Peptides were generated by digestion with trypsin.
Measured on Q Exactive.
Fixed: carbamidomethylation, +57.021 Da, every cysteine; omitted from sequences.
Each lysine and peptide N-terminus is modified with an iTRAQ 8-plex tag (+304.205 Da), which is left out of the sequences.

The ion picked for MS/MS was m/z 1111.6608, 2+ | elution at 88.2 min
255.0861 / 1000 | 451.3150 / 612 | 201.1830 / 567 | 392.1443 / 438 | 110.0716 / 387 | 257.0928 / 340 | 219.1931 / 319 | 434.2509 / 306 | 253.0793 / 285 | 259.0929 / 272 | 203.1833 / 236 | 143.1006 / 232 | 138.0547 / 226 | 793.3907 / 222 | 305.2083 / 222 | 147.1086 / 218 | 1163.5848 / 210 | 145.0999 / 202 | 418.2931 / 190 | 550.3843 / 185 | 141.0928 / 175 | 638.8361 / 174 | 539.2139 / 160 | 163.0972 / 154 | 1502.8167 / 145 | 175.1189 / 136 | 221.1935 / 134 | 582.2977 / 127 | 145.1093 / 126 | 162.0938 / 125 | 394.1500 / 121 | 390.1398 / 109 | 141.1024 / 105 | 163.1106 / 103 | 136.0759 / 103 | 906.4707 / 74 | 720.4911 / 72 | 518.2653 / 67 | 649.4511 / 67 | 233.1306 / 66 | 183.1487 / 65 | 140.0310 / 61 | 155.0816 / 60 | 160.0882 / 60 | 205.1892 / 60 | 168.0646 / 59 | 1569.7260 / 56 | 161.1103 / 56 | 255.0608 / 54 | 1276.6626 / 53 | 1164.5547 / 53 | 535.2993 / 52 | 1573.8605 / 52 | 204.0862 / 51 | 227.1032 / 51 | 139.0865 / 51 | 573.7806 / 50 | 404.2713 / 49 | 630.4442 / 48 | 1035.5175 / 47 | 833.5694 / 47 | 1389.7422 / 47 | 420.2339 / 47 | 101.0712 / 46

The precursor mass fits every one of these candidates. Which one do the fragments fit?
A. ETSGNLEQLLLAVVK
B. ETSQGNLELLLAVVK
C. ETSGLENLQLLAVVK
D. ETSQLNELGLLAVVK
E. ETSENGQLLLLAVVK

The answer is A, ETSGNLEQLLLAVVK.

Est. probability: 0.99
Fragment annotation: 451.3150 -> y1; 434.2509 -> b1; 793.3907 -> b5; 305.2083 -> intact tag; 1163.5848 -> b8; 550.3843 -> y2; 1502.8167 -> b11; 906.4707 -> b6; 720.4911 -> y4; 649.4511 -> y3; 1276.6626 -> b9; 535.2993 -> b2; 1573.8605 -> b12; 1035.5175 -> b7; 833.5694 -> y5; 1389.7422 -> b10; 101.0712 -> immonium Q